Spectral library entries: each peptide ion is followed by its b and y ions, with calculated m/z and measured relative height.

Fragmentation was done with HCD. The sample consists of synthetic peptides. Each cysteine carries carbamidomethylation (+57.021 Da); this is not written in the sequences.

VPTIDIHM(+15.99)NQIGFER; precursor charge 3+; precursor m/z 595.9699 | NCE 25
  175.119 ... 5 y1
  197.128 ... 27 b2
  298.176 ... 5 b3
  505.740 ... 5 y8^2+
  508.251 ... 32 y4
  526.287 ... 9 b5
  574.269 ... 18 y9^2+
  583.287 ... 14 b10^2+
  621.336 ... 18 y5
  630.811 ... 50 y10^2+
  688.325 ... 32 y11^2+
  744.867 ... 36 y12^2+
  795.391 ... 100 y13^2+
  843.917 ... 59 y14^2+
  863.437 ... 9 y7
  1010.472 ... 5 y8

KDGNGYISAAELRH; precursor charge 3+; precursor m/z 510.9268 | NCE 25
  156.077 ... 46 y1
  213.135 ... 6 y3^2+
  244.129 ... 3 b2
  277.656 ... 8 y4^2+
  312.178 ... 11 y2
  313.174 ... 37 y5^2+
  318.143 ... 10 b6^2+
  348.693 ... 31 y6^2+
  374.685 ... 8 b7^2+
  392.209 ... 64 y7^2+
  415.194 ... 2 b4
  418.201 ... 19 b8^2+
  425.262 ... 37 y3
  448.751 ... 15 y8^2+
  453.719 ... 7 b9^2+
  472.215 ... 17 b5
  489.238 ... 8 b10^2+
  554.305 ... 57 y4
  558.793 ... 5 y10^2+
  615.815 ... 1 y11^2+
  625.342 ... 83 y5
  635.278 ... 100 b6
  644.326 ... 12 y12^2+
  688.352 ... 54 b13^2+
  696.379 ... 44 y6
  701.839 ... 41 y13^2+
  748.362 ... 44 b7
  783.411 ... 94 y7
  835.394 ... 17 b8
  896.495 ... 9 y8
  906.432 ... 19 b9
  977.469 ... 6 b10
  1106.511 ... 3 b11

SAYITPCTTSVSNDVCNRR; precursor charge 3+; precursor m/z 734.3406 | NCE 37
  159.076 ... 12 b2
  175.119 ... 18 y1
  322.140 ... 43 b3
  331.220 ... 2 y2
  352.685 ... 6 y5^2+
  435.224 ... 2 b4
  445.263 ... 2 y3
  510.736 ... 3 y8^2+
  536.271 ... 3 b5
  560.270 ... 3 y9^2+
  603.786 ... 5 y10^2+
  605.294 ... 3 y4
  654.310 ... 8 y11^2+
  704.362 ... 15 y5
  704.833 ... 15 y12^2+
  784.849 ... 17 y13^2+
  819.389 ... 2 y6
  833.375 ... 100 y14^2+
  883.899 ... 46 y15^2+
  933.432 ... 2 y7
  940.441 ... 18 y16^2+
  1013.951 ... 2 b18^2+
  1020.464 ... 2 y8
  1021.973 ... 9 y17^2+
  1119.532 ... 2 y9

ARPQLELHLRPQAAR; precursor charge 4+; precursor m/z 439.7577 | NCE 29
  175.119 ... 7 y1
  227.132 ... 4 b4^2+
  228.146 ... 8 b2
  271.656 ... 3 y5^2+
  283.674 ... 7 b5^2+
  316.854 ... 45 y8^3+
  317.193 ... 21 y3
  348.195 ... 8 b6^2+
  349.706 ... 7 y6^2+
  354.549 ... 28 y9^3+
  397.563 ... 3 y10^3+
  404.737 ... 1 b7^2+
  405.575 ... 1 b10^3+
  406.248 ... 64 y7^2+
  435.258 ... 30 y11^3+
  445.252 ... 1 y4
  453.257 ... 36 b4
  473.267 ... 5 b8^2+
  474.778 ... 100 y8^2+
  504.292 ... 3 b13^3+
  510.295 ... 14 y13^3+
  531.320 ... 62 y9^2+
  542.305 ... 8 y5
  566.341 ... 20 b5
  595.841 ... 30 y10^2+
  652.383 ... 8 y11^2+
  695.383 ... 32 b6
  716.413 ... 3 y12^2+
  808.468 ... 11 b7

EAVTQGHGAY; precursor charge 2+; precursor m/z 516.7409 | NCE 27
  182.081 ... 21 y1
  201.087 ... 39 b2
  253.118 ... 2 y2
  300.155 ... 9 b3
  310.140 ... 1 y3
  316.643 ... 2 y6^2+
  367.167 ... 32 y7^2+
  401.203 ... 3 b4
  416.701 ... 14 y8^2+
  447.199 ... 8 y4
  452.220 ... 2 y9^2+
  504.220 ... 47 y5
  632.279 ... 29 y6
  723.342 ... 1 b7
  733.326 ... 100 y7
  780.363 ... 1 b8
  832.395 ... 33 y8
  851.401 ... 4 b9
  903.432 ... 4 y9

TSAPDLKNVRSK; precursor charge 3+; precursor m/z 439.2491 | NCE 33
  147.113 ... 28 y1
  189.087 ... 17 b2
  366.230 ... 9 y6^2+
  390.246 ... 4 y3
  422.772 ... 28 y7^2+
  480.285 ... 18 y8^2+
  489.314 ... 11 y4
  528.812 ... 100 y9^2+
  564.330 ... 39 y10^2+
  603.357 ... 55 y5
  607.846 ... 20 y11^2+
  731.452 ... 33 y6
  844.536 ... 23 y7
  959.563 ... 20 y8
  1056.616 ... 11 y9